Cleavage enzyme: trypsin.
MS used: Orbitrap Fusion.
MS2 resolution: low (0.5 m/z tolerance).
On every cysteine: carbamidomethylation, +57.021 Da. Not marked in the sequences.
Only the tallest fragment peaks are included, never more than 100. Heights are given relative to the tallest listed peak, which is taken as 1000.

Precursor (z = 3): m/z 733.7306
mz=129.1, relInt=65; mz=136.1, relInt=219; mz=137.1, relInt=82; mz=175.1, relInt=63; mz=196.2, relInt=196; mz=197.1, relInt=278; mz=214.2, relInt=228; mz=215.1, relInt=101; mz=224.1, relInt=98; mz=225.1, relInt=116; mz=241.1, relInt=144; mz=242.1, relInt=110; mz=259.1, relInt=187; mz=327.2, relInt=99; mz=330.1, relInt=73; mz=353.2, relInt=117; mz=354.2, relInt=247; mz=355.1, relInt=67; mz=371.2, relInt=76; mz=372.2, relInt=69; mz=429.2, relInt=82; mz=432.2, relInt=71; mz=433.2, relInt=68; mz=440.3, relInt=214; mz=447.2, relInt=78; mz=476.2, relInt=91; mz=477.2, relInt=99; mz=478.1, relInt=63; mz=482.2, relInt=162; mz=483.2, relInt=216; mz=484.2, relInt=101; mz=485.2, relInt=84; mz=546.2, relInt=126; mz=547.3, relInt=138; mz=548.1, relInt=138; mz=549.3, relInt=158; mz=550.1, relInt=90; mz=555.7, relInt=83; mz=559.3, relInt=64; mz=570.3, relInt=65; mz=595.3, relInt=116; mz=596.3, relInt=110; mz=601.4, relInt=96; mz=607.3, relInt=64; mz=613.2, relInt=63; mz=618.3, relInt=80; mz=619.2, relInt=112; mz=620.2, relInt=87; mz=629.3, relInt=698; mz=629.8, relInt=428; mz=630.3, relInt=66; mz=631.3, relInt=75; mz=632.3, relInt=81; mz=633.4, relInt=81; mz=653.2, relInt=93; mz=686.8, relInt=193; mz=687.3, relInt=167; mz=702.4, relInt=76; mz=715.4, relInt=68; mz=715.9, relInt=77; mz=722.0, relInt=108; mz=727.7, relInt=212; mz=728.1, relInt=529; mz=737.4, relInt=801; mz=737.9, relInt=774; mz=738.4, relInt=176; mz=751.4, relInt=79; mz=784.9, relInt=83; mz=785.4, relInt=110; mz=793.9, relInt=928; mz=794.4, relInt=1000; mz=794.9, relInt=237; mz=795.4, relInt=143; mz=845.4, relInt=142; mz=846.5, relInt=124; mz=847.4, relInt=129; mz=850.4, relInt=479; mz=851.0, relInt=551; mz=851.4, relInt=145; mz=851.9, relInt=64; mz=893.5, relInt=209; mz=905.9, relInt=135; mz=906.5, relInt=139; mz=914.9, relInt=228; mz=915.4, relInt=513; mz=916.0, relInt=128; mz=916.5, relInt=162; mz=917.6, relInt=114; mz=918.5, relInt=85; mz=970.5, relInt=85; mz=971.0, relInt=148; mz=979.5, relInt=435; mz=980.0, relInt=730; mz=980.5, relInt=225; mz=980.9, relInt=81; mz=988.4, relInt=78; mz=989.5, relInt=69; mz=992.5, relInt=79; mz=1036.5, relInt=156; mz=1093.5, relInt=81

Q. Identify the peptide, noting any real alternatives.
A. QLEELLTDFTVVSQRPAPR, 99%

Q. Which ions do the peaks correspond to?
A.
- 175.1: y1
- 440.3: y4
- 555.7: y10²⁺
- 629.3: y11²⁺
- 686.8: y12²⁺
- 737.4: y13²⁺
- 794.4: y14²⁺
- 850.4: y15²⁺
- 915.4: y16²⁺
- 980.0: y17²⁺
- 371.2: b3
- 613.2: b5
- 893.5: y8-NH3
- 224.1: b2-H2O
- 225.1: b2-NH3
- 353.2: b3-H2O
- 354.2: b3-NH3
- 482.2: b4-H2O
- 483.2: b4-NH3
- 595.3: b5-H2O
- 214.2: a2
- 728.1: p-H2O³⁺
- 355.1: b3-NH3+i